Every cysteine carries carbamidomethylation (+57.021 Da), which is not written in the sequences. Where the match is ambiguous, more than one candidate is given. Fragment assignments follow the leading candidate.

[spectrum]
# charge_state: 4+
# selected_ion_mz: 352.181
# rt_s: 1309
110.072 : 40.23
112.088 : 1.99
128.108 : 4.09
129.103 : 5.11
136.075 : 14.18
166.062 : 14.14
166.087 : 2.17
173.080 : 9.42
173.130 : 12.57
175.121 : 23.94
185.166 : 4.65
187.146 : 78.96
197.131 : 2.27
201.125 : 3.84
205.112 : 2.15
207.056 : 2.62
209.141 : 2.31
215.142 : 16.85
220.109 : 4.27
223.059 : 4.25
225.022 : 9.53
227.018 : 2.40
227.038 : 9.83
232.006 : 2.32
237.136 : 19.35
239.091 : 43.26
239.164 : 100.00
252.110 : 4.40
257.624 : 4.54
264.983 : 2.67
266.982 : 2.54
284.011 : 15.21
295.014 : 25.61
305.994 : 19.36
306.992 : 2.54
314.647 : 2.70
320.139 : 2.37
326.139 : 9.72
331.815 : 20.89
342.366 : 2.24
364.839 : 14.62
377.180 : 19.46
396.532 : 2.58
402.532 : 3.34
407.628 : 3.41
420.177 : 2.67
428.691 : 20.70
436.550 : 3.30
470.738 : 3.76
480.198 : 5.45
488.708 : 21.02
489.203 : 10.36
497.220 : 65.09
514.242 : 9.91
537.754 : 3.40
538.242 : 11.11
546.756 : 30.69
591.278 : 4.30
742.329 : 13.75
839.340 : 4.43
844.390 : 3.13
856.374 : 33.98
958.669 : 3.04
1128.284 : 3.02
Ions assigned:
mz,ion
187.146,int(TI-CO)
497.220,y8 2+
110.072,immonium H
856.374,y7
546.756,y9 2+
175.121,y1
488.708,y8-NH3 2+
331.815,y8 3+
428.691,y7 2+
377.180,y3
237.136,int(VH)
215.142,int(TI)
364.839,y9 3+
742.329,y6
173.130,a2
538.242,y9-NH3 2+
514.242,y4
480.198,int(HNNN)
257.624,y4 2+
839.340,y7-NH3
252.110,int(HN)
201.125,b2
537.754,y9-H2O 2+
402.532,y10 3+
314.647,y5 2+
420.177,y7-NH3 2+
209.141,int(VH-CO)
197.131,int(TI-H2O)
112.088,immonium R-NH3
Peptide: VTIVHNNNHSDR (prob. 99%)
PTMs: none; Backbone bonds with an ion: 9 of 11; From protein: Neuralized-like protein 4 (NEURL4, Q96JN8); Taxon: Homo sapiens; Observed mass: 1404.695 Da; Order not shown by the fragments: V1-T2, S10-D11

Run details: Sample from Homo sapiens. The proteins underwent trypsin digestion. Fragmentation technique: HCD.